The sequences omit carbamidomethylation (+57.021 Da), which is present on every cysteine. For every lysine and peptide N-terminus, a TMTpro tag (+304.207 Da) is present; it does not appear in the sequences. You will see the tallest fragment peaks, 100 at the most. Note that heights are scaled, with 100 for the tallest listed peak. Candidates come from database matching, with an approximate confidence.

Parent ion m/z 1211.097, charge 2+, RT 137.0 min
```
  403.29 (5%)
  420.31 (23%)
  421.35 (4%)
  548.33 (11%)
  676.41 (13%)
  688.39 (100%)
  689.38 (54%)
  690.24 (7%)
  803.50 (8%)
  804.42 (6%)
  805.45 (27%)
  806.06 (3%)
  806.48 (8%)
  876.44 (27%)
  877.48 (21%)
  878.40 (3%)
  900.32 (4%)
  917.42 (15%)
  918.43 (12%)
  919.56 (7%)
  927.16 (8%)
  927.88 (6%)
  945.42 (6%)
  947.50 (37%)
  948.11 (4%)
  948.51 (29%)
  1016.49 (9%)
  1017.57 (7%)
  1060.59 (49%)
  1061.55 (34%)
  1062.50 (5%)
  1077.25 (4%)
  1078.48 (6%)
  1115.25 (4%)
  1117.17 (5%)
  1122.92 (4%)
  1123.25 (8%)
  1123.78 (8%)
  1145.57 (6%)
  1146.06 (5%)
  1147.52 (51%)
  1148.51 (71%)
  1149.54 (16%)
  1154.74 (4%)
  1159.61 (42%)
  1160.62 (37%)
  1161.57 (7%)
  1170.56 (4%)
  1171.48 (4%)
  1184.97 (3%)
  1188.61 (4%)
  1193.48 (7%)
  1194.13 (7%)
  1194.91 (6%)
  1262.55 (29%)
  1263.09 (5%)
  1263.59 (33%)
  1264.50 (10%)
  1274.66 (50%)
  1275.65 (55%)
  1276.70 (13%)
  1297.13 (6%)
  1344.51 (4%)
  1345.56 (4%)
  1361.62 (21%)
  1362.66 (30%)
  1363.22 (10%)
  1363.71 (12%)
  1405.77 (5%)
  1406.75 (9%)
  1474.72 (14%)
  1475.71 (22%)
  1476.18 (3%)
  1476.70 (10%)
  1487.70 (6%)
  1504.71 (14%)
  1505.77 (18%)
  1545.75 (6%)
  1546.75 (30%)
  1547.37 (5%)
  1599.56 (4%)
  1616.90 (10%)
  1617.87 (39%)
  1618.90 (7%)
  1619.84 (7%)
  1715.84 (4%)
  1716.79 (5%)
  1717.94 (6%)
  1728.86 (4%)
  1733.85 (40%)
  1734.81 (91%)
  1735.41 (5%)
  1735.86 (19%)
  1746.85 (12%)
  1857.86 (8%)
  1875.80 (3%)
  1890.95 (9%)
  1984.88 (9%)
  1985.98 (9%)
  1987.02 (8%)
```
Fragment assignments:
m/z 403.29: y3 +DLR
m/z 688.39: y6 +GVE
m/z 803.50: y7 +D
m/z 917.42: y8 +N
m/z 1016.49: y9 +V
m/z 1147.52: y10 +M
m/z 1262.55: y11 +D
m/z 1361.62: y12 +V
m/z 1474.72: y13 +L
m/z 1545.75: y14 +A
m/z 1616.90: y15 +A
m/z 420.31: b1 +D
m/z 548.33: b2 +Q
m/z 676.41: b3 +Q
m/z 805.45: b4 +E
m/z 876.44: b5 +A
m/z 947.50: b6 +A
m/z 1060.59: b7 +L
m/z 1159.61: b8 +V
m/z 1274.66: b9 +D
m/z 1405.77: b10 +M
m/z 1504.71: b11 +V
m/z 1733.85: b13 +ND
m/z 900.32: y8-NH3
m/z 1728.86: y16-NH3
m/z 1984.88: y18-NH3
m/z 1487.70: b11-NH3
m/z 1715.84: b13-H2O
m/z 1716.79: b13-NH3
m/z 421.35: b1 iso1
m/z 689.38: y6 iso1
m/z 1061.55: b7 iso1
m/z 1160.62: b8 iso1
m/z 1717.94: b13-NH3 iso1
m/z 1985.98: y18-NH3 iso1
ID: DQQEAALVDMVNDGVEDLR (prob. 0.99)
PTMs: only the fixed ones; Monoisotopic mass: 2420.1814 Da; Share of listed intensity explained: 49%; Bonds covered: 14 of 18; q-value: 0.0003; Precursor neutral mass: 2420.179 Da; Order not shown by the fragments: G14-E16, D17-R19

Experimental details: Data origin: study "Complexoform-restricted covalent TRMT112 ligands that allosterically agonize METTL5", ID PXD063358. The sample originates from Homo sapiens. Sample conditions: strain: Ramos; material: cells; extract: streptavidin enrichment of probe-labelled proteins (protein-directed ABPP); method: TMT multiplex, MS3, Orbitrap; multiplexed conditions: DMSO or competitors FWG-1A, FWG-1B, FWG-2A, FWG-2B (50 µM, 3 h) followed by alkyne probes FWG-3A, FWG-3B, FWG-4A, FWG-4B (10 µM, 1 h); fraction: 03. Protein cleavage by trypsin. Fragmentation: CID. MS2 resolution: low (0.5 m/z tolerance).